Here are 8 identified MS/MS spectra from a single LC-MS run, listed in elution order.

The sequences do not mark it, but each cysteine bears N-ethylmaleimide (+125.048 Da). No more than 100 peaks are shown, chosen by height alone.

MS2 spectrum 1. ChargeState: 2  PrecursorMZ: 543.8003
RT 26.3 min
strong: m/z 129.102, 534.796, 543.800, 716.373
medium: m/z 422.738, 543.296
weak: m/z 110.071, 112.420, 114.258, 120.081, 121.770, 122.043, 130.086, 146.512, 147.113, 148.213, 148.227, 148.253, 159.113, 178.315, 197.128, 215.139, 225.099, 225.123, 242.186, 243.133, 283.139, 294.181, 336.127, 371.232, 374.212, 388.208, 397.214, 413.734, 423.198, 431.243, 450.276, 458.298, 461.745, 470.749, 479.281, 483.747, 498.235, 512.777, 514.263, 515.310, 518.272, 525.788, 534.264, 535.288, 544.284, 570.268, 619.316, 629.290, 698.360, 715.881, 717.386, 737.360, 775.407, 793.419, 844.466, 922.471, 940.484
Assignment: ELKPTSHFK (near certain)
PTMs: none; Peptide ends: one end was not made by the enzyme
Matched peaks: 110.071 = H immonium; 120.081 = F immonium; 129.102 = y1-H2O; 130.086 = y1-NH3; 147.113 = y1; 215.139 = a2; 225.099 = int. SH; 225.123 = b2-H2O; 242.186 = int. LK; 243.133 = b2; 294.181 = y2; 371.232 = b3; 388.208 = b7-H2O^2; 397.214 = b7^2; 413.734 = y7-H2O^2; 422.738 = y7^2; 423.198 = int. PTSH; 431.243 = y3; 450.276 = b4-H2O; 461.745 = b8-H2O^2; 470.749 = b8^2; 479.281 = y8^2; 518.272 = y4; 534.796 = prec-H2O^2; 535.288 = prec-NH3^2; 543.800 = prec^2; 570.268 = int. PTSHF; 619.316 = y5; 698.360 = y6-H2O; 716.373 = y6; 775.407 = b7-H2O; 793.419 = b7; 844.466 = y7; 922.471 = b8-H2O; 940.484 = b8

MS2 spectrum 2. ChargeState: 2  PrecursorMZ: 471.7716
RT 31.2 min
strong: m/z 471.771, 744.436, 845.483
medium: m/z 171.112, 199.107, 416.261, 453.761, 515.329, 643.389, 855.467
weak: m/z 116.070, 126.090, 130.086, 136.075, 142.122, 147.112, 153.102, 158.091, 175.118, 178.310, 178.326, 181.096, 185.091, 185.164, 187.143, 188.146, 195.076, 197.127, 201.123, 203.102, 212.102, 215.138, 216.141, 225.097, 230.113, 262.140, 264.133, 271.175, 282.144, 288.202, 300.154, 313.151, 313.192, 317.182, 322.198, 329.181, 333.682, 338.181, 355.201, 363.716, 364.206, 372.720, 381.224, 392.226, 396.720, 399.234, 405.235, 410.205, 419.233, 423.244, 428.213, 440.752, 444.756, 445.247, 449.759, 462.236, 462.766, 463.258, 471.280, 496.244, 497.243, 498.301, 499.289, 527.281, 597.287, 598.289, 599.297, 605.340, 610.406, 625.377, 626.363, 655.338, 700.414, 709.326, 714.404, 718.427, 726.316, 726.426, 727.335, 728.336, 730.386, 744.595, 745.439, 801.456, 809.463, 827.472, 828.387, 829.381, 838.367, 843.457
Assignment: PTTQVQIR (near certain)
PTMs: none; Peptide ends: one end was not made by the enzyme
Matched peaks: 158.091 = y1-NH3; 171.112 = a2; 175.118 = y1; 181.096 = b2-H2O; 185.091 = int. TT-H2O; 199.107 = b2; 203.102 = int. TT; 212.102 = int. TQ-H2O; 230.113 = int. TQ; 271.175 = y2-NH3; 282.144 = b3-H2O; 288.202 = y2; 300.154 = b3; 322.198 = y5^2; 329.181 = int. TQV; 363.716 = y6-H2O^2; 364.206 = y6-NH3^2; 372.720 = y6^2; 399.234 = y3-NH3; 410.205 = b4-H2O; 416.261 = y3; 423.244 = y7^2; 428.213 = b4; 462.766 = prec-H2O^2; 463.258 = prec-NH3^2; 471.771 = prec^2; 498.301 = y4-NH3; 499.289 = a5; 515.329 = y4; 527.281 = b5; 626.363 = y5-NH3; 643.389 = y5; 655.338 = b6; 726.426 = y6-H2O; 744.436 = y6; 745.439 = y6 M+1; 827.472 = y7-H2O; 845.483 = y7

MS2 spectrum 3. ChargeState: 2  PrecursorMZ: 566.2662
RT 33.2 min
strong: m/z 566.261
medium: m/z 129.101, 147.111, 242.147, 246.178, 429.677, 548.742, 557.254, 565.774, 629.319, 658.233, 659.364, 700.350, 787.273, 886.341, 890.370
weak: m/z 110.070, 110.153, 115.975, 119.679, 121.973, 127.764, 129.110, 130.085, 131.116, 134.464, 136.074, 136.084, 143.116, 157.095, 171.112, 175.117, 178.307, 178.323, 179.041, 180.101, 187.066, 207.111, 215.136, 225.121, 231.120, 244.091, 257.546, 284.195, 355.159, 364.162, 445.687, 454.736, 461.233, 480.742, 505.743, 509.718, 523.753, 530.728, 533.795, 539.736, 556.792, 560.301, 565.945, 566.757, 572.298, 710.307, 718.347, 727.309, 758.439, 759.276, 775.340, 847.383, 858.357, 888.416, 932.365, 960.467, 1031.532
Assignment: IQYGGDEVVK + an aluminium ion in place of three protons (+23.958 Da) (site open) (very likely)
Matched peaks: 129.101 = y1-H2O; 130.085 = y1-NH3; 136.074 = Y immonium; 147.111 = y1; 225.121 = b2-NH3; 242.147 = b2; 246.178 = y2; 364.162 = y7^2; 445.687 = y8^2; 509.718 = y9^2; 557.254 = prec-H2O^2; 566.261 = prec^2; 658.233 = b6; 727.309 = y7; 759.276 = a7; 787.273 = b7; 886.341 = b8; 890.370 = y8

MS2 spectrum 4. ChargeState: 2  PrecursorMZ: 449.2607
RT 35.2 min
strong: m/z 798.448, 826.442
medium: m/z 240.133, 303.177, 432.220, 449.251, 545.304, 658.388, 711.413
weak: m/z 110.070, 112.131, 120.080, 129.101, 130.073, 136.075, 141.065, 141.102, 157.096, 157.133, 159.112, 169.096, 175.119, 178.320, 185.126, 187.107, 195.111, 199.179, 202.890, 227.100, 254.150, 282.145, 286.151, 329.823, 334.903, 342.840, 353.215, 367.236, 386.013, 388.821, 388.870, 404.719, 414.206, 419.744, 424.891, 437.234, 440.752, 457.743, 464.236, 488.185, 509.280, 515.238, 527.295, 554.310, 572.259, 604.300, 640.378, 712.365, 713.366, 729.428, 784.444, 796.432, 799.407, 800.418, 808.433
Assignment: VS[Dehydrated]ALLEQR (very likely)
PTMs: dehydration on S2
Matched peaks: 141.065 = int. S[Dehydrated]A; 141.102 = a2; 157.133 = int. AL-CO; 169.096 = b2; 175.119 = y1; 185.126 = int. AL; 240.133 = b3; 254.150 = int. S[Dehydrated]AL; 286.151 = y2-NH3; 303.177 = y2; 353.215 = b4; 367.236 = int. S[Dehydrated]ALL; 414.206 = y3-H2O; 432.220 = y3; 440.752 = prec-NH3^2; 527.295 = y4-H2O; 545.304 = y4; 640.378 = y5-H2O; 658.388 = y5; 711.413 = y6-H2O; 729.428 = y6; 798.448 = y7

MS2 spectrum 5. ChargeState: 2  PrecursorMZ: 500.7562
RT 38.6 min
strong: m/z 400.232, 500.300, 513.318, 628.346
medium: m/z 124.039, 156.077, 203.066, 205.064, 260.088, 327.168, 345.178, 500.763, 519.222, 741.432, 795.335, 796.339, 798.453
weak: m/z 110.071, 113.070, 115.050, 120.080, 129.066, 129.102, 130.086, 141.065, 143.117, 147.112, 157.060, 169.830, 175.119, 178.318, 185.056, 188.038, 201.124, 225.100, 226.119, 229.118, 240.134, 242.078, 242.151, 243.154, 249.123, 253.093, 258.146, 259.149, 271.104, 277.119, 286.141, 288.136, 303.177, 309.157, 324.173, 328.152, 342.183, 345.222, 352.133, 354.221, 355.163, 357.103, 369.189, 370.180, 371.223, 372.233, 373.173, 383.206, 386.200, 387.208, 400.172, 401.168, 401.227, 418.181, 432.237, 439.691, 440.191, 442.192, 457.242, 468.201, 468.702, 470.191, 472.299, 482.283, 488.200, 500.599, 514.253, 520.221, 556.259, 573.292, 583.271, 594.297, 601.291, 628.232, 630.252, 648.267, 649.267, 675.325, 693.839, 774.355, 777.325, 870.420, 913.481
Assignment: SN[Deamidated]GIDLPQR (near certain)
PTMs: deamidation on N2
Matched peaks: 175.119 = y1; 185.056 = b2-H2O; 201.124 = int. ID-CO; 203.066 = b2; 226.119 = int. PQ; 229.118 = int. ID; 242.078 = b3-H2O; 260.088 = b3; 286.141 = int. N[Deamidated]GI; 303.177 = y2; 345.178 = a4; 355.163 = b4-H2O; 371.223 = y6^2; 373.173 = b4; 383.206 = y3-NH3; 400.232 = y3; 401.168 = int. N[Deamidated]GID; 457.242 = y8^2; 470.191 = b5-H2O; 488.200 = b5; 500.763 = prec^2; 513.318 = y4; 573.292 = a6; 583.271 = b6-H2O; 601.291 = b6; 628.346 = y5; 741.432 = y6; 798.453 = y7; 913.481 = y8

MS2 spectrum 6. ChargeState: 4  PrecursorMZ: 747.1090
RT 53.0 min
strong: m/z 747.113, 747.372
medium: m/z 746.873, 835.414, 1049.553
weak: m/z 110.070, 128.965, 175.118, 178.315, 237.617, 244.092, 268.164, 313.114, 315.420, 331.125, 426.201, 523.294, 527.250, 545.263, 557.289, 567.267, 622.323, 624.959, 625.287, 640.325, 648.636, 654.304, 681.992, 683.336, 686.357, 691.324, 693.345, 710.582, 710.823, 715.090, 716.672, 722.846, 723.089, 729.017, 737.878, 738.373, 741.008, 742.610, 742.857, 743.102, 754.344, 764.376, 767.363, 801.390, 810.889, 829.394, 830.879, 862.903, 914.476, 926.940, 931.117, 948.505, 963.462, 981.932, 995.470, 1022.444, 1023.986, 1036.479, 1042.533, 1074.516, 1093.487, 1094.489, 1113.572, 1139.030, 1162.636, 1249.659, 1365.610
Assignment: PPTSVQVETGHQDMIHDAQLDYYGRK (near certain)
PTMs: none; Peptide ends: one end was not made by the enzyme
Matched peaks: 110.070 = H immonium; 244.092 = int. QD; 268.164 = a3; 523.294 = y4; 557.289 = y9^2; 624.959 = b17^3; 625.287 = b17^3 M+1; 648.636 = b18^3; 683.336 = y11^2; 686.357 = y5; 691.324 = b19^3; 716.672 = y18^3; 722.846 = y25^4; 729.017 = b20^3; 742.610 = prec-H2O^4; 742.857 = prec-NH3^4; 743.102 = prec-NH3^4 M+1; 747.113 = prec^4; 754.344 = b14^2; 767.363 = b21^3; 801.390 = y6; 810.889 = b15^2; 862.903 = y14^2; 914.476 = y7; 926.940 = y15^2; 931.117 = y24^3; 963.462 = y25^3; 995.470 = y16^2; 1023.986 = y17^2; 1036.479 = b19^2; 1042.533 = y8; 1074.516 = y18^2; 1113.572 = y9; 1139.030 = y19^2

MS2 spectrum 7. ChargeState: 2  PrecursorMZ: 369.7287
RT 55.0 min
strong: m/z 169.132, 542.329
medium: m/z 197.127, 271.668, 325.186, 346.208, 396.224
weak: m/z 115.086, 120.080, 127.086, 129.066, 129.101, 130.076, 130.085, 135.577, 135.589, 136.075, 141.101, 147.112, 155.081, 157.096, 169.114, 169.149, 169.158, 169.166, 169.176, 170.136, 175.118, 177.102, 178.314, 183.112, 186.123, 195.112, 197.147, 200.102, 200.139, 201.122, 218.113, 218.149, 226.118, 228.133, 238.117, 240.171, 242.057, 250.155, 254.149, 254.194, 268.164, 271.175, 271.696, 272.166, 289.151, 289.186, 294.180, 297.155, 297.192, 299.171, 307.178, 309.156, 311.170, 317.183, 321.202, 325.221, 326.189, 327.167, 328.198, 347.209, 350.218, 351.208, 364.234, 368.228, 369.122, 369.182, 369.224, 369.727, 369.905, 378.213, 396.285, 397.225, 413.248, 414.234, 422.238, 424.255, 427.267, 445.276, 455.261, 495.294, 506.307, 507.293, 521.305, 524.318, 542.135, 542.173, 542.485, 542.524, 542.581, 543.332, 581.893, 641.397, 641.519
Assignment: PVPVGAAK (near certain)
PTMs: none; Peptide ends: one end was not made by the enzyme
Matched peaks: 129.066 = int. GA; 129.101 = y1-H2O; 130.085 = y1-NH3; 147.112 = y1; 157.096 = int. VG; 169.132 = a2; 197.127 = b2; 200.102 = int. GAA; 200.139 = y2-H2O; 201.122 = y2-NH3; 218.149 = y2; 228.133 = int. VGA; 254.149 = int. PVG; 271.175 = y3-H2O; 271.668 = y6^2; 272.166 = y6^2 M+1; 289.186 = y3; 294.180 = b3; 299.171 = int. VGAA; 321.202 = y7^2; 325.186 = int. PVGA; 326.189 = int. PVGA M+1; 328.198 = y4-H2O; 346.208 = y4; 347.209 = y4 M+1; 369.727 = prec^2; 396.224 = int. PVGAA; 397.225 = int. PVGAA M+1; 445.276 = y5; 521.305 = b6; 542.329 = y6; 641.397 = y7

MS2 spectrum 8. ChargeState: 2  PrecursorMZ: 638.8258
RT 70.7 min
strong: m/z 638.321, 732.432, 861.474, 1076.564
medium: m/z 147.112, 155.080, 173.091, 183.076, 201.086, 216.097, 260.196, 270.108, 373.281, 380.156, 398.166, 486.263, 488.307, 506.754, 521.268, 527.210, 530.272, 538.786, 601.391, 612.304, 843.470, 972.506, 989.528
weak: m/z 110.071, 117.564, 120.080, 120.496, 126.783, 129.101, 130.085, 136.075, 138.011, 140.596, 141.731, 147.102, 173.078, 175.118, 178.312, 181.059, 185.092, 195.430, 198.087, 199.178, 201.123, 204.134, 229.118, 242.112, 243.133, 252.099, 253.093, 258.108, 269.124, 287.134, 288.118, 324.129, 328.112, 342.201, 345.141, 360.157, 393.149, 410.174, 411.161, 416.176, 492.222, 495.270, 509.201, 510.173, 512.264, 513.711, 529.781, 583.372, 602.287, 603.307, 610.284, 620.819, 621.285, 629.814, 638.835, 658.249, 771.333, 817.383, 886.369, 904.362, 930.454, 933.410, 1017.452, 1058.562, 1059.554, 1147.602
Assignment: Q[Deamidated]ASQEMLDLLK (near certain)
PTMs: deamidation on Q1
Matched peaks: 129.101 = y1-H2O; 130.085 = y1-NH3; 147.112 = y1; 173.091 = a2; 183.076 = b2-H2O; 198.087 = int. SQ-H2O; 201.086 = b2; 201.123 = int. LD-CO; 216.097 = int. SQ; 229.118 = int. LD; 258.108 = int. QE; 260.196 = y2; 269.124 = int. ASQ-H2O; 270.108 = b3-H2O; 287.134 = int. ASQ; 288.118 = b3; 342.201 = int. LDL; 345.141 = int. SQE; 360.157 = int. MLD; 373.281 = y3; 398.166 = b4-H2O; 416.176 = b4; 486.263 = y8-H2O^2; 488.307 = y4; 495.270 = y8^2; 527.210 = b5-H2O; 529.781 = y9-H2O^2; 530.272 = y9-NH3^2; 538.786 = y9^2; 601.391 = y5; 629.814 = prec-H2O^2; 658.249 = b6-H2O; 732.432 = y6; 771.333 = b7-H2O; 843.470 = y7-H2O; 861.474 = y7; 904.362 = b8; 972.506 = y8-NH3; 989.528 = y8; 1017.452 = b9; 1058.562 = y9-H2O; 1076.564 = y9; 1147.602 = y10

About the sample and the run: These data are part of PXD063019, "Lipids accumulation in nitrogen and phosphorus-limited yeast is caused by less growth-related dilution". Organisms in this study: Yarrowia lipolytica and Rhodotorula toruloides. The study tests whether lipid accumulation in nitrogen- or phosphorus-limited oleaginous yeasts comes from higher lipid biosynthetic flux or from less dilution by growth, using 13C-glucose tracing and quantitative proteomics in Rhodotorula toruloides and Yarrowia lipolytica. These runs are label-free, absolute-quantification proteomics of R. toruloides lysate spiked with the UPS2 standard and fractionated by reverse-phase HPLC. Recorded for this sample: strain: IFO0880; material: cells; method: label-free data-dependent acquisition, Orbitrap Fusion Lumos. Proteins were digested with trypsin. Note that fragmentation was by HCD.